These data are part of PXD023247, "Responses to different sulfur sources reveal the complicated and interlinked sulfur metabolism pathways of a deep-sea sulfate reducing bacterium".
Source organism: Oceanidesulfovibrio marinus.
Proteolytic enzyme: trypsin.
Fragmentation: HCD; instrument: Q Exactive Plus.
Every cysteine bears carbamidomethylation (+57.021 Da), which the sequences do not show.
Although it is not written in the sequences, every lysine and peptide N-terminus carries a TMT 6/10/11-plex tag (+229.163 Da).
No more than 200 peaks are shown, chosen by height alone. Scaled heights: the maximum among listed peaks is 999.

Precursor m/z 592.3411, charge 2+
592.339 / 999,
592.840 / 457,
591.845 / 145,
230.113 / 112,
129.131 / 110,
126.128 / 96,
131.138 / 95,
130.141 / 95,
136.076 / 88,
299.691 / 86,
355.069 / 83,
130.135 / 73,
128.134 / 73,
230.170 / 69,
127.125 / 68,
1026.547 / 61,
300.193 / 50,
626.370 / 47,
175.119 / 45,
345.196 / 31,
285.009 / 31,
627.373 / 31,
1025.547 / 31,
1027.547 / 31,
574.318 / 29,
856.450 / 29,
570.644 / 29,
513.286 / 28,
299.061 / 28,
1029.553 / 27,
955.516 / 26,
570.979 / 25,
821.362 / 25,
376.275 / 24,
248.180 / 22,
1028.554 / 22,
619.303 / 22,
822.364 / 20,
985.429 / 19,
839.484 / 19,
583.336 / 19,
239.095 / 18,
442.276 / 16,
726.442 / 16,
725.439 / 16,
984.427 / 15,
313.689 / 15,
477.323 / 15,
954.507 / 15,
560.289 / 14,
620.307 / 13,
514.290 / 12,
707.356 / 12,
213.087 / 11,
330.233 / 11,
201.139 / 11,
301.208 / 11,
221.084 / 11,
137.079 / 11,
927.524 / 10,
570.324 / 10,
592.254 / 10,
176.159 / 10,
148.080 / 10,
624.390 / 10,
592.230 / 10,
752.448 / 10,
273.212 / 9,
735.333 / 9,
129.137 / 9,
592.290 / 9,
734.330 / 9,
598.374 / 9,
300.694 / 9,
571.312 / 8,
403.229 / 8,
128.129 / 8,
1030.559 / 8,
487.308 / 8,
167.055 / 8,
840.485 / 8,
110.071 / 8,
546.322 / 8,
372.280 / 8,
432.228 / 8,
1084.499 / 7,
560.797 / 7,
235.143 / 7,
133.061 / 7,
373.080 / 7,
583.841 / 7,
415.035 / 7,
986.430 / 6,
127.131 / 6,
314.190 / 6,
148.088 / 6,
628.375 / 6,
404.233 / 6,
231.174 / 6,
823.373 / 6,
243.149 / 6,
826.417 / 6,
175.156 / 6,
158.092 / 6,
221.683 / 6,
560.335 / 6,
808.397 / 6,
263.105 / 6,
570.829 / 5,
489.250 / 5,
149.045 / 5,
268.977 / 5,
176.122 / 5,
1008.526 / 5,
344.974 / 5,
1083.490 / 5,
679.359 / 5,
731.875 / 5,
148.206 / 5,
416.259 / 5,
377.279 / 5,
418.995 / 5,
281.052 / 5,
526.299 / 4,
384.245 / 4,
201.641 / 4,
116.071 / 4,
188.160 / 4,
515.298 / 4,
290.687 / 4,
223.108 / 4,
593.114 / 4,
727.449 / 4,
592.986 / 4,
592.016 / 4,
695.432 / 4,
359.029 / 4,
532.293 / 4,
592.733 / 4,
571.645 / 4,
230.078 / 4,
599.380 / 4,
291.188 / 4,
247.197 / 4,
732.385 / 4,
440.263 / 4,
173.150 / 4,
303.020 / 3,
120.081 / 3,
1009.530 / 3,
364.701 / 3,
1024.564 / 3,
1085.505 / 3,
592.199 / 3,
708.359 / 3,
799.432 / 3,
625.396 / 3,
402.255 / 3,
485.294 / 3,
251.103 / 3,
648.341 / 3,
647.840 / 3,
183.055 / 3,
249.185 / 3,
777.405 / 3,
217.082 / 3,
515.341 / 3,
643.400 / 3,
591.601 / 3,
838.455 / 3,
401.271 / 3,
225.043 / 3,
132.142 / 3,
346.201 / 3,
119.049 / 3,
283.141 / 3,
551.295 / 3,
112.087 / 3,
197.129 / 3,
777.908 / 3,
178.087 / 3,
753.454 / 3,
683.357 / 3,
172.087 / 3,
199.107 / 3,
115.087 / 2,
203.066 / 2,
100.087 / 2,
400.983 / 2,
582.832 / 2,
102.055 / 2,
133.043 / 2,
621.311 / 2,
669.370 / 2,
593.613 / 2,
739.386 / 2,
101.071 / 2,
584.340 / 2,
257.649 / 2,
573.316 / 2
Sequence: DSGAFTK (strong)
Mods: only the fixed ones
Molecular formula: C47[13C]8H88N10[15N]2O16
Error: +2.2 ppm
Explained intensity: 55%
Cleavages seen: 6 of 6
Precursor neutral mass: 1182.668 Da
Stretches of unproven order: none
Peak annotations: 120.081 is imm. F; 126.128 is tag reporter; 127.125 is tag reporter; 127.131 is tag reporter; 128.129 is tag reporter; 128.134 is tag reporter; 129.131 is tag reporter; 129.137 is tag reporter; 130.135 is tag reporter; 130.141 is tag reporter; 131.138 is tag reporter; 132.142 is tag reporter iso1; 230.170 is tag ion; 231.174 is tag ion iso1; 345.196 is b1; 346.201 is b1 iso1; 376.275 is y1; 377.279 is y1 iso1; 432.228 is b2; 477.323 is y2; 489.250 is b3; 532.293 is a4; 560.289 is b4; 583.336 is prec-H2O++; 583.841 is prec-H2O++ iso1; 584.340 is prec-H2O++ iso2; 592.339 is prec++; 592.840 is prec++ iso1; 624.390 is y3; 625.396 is y3 iso1; 679.359 is a5; 695.432 is y4; 707.356 is b5; 708.359 is b5 iso1; 752.448 is y5; 753.454 is y5 iso1; 808.397 is b6; 839.484 is y6; 840.485 is y6 iso1